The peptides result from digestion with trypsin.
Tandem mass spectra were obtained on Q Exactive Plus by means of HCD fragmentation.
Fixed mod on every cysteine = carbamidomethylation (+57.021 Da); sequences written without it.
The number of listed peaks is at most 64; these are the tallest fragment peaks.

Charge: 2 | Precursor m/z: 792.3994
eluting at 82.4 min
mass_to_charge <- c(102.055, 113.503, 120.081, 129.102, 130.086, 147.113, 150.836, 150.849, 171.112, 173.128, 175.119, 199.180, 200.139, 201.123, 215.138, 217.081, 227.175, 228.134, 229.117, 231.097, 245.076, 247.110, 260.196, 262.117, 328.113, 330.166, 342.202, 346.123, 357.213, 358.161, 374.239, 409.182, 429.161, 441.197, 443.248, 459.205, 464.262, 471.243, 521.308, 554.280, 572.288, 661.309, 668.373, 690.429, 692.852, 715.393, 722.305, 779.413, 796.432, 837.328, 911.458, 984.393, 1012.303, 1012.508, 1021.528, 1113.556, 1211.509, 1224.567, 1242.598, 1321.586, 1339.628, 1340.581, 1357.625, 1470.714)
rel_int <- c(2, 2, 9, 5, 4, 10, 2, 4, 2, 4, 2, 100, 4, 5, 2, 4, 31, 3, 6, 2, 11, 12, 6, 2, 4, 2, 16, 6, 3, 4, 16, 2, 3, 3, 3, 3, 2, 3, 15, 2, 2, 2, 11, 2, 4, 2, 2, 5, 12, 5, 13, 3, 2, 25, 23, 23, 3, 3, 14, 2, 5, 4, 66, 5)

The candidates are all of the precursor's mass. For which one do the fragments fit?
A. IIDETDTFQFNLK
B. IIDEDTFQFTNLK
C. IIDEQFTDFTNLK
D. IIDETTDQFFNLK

D fits best. The b and y ion matches total 14 for A, 10 for B, 10 for C and 16 for D.

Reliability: 99%
Peak labels: [(147.113, "y1"), (260.196, "y2"), (374.239, "y3"), (521.308, "y4"), (668.373, "y5"), (796.432, "y6"), (911.458, "y7"), (1012.508, "y8"), (1113.556, "y9"), (1242.598, "y10"), (1357.625, "y11"), (1470.714, "y12"), (227.175, "b2"), (342.202, "b3"), (471.243, "b4"), (572.288, "b5"), (129.102, "y1-H2O"), (130.086, "y1-NH3"), (357.213, "y3-NH3"), (779.413, "y6-NH3"), (554.280, "b5-H2O"), (199.180, "a2"), (443.248, "a4"), (200.139, "internal NL-CO"), (201.123, "internal ID-CO"), (217.081, "internal TD"), (228.134, "internal NL"), (229.117, "internal ID"), (231.097, "internal ET"), (245.076, "internal DE"), (262.117, "internal FN"), (328.113, "internal DET-H2O"), (346.123, "internal DET"), (358.161, "internal IDE"), (459.205, "internal IDET"), (102.055, "E immonium"), (120.081, "F immonium")]